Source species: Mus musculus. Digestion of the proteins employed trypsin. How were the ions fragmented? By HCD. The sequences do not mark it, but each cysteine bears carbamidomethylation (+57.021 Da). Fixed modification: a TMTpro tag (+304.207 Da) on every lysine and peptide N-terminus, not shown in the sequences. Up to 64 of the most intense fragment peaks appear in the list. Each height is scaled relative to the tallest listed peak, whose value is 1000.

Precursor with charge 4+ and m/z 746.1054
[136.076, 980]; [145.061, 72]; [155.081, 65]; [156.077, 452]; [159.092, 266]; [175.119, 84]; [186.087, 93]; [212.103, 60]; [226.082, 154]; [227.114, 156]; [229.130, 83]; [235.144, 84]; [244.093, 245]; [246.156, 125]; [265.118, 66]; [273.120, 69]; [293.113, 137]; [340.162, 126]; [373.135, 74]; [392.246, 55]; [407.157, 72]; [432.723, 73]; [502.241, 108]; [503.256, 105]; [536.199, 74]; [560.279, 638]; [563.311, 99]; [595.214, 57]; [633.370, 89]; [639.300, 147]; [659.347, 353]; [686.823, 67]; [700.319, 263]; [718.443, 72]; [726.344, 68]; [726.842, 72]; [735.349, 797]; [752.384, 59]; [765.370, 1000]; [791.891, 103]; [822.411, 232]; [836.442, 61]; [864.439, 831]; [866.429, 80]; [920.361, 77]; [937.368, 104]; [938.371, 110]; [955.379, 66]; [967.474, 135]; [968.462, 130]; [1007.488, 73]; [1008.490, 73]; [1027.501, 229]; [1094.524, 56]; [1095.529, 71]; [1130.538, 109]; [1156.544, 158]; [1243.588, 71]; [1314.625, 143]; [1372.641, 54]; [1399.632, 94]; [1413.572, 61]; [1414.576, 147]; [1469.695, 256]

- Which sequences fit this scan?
  SGNSDVYENEIPGGQYTNLHFQAH (high)

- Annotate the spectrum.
  b5 at 765.370; Y immonium at 136.076; b6 at 864.439; y13++ at 735.349; y1 at 156.077; y13 at 1469.695; int. EN at 244.093; b7 at 1027.501; b8 at 1156.544; y2 at 227.114; int. EN-H2O at 226.082; y5 at 639.300; int. YE at 293.113; y8 at 967.474; int. PGGQ at 340.162; y9 at 1130.538; y4 at 502.241; y14++ at 791.891; b3 at 563.311; b10 at 1399.632; int. GQ at 186.087; y7 at 866.429; int. YENE at 536.199; int. ENE at 373.135; int. YEN at 407.157; y13-NH3++ at 726.842; y13-H2O++ at 726.344; y12++ at 686.823; int. YT at 265.118; int. PG at 155.081; a6 at 836.442; int. PGG at 212.103; y6 at 752.384; b1 at 392.246; y12 at 1372.641

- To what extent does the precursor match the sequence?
  The mass error is +0.4 ppm, as the calculated m/z is 746.1051.

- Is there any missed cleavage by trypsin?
  There are none.

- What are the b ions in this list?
  b1, b3, b5, b6, b7, b8 and b10.

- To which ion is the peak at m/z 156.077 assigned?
  You are looking at y1 at m/z 156.077, which corresponds to the last residue (H), charge 1+.